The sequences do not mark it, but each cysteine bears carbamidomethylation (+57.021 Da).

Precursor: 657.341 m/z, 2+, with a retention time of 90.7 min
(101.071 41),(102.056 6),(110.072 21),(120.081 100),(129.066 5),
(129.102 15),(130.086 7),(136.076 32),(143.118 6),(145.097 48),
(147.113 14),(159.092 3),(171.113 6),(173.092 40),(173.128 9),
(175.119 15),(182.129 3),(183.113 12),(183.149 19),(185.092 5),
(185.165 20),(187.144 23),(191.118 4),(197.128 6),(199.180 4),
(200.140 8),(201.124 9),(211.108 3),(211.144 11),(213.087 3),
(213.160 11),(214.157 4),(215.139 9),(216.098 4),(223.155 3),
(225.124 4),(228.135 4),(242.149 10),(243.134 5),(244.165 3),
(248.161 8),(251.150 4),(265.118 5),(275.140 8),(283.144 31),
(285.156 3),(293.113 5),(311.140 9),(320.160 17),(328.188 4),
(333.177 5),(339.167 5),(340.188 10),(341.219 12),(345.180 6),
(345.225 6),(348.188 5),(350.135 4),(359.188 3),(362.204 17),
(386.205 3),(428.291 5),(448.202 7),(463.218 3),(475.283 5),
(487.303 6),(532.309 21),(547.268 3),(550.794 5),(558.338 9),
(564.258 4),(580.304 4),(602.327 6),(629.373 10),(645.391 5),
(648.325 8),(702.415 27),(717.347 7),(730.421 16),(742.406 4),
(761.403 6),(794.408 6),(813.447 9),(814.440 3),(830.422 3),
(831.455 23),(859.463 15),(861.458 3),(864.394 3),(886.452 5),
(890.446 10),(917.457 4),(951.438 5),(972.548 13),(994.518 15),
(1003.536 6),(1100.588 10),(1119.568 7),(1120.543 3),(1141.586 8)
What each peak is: 102.056 E immonium; 120.081 F immonium; 129.102 y1-H2O; 130.086 y1-NH3; 136.076 Y immonium; 145.097 a2; 147.113 y1; 173.092 b2; 228.135 GIG internal; 248.161 y2; 285.156 GLN internal; 320.160 b3; 345.180 y3-NH3; 350.135 YEG internal; 362.204 y3; 386.205 GLNT internal; 463.218 YEGI internal; 475.283 y4; 532.309 y5; 645.391 y6; 702.415 y7; 813.447 y8-H2O; 831.455 y8; 994.518 y9; 1141.586 y10
First choice: TAFYEGIGLNTK
Match probability: 99%
Modified residues: none
Theoretical neutral mass: 1312.6663 Da
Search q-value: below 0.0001
Neutral mass: 1312.667 Da
Probable co-eluting peptide: VLQLETAAGAAIR, charge 2, m/z 656.88; its peaks: 175.119 y1; 213.160 b2; 341.219 b3; 558.338 y6; 629.373 y7; 730.421 y8; 859.463 y9; 972.548 y10

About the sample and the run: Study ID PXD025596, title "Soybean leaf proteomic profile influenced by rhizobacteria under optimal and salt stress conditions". The sample under study is from Glycine max. Experimental condition: material: leaf; setting: growth chamber, vermiculite; time: 28 days after planting. Protease for the digest: trypsin. Analysis was carried out on Q Exactive HF.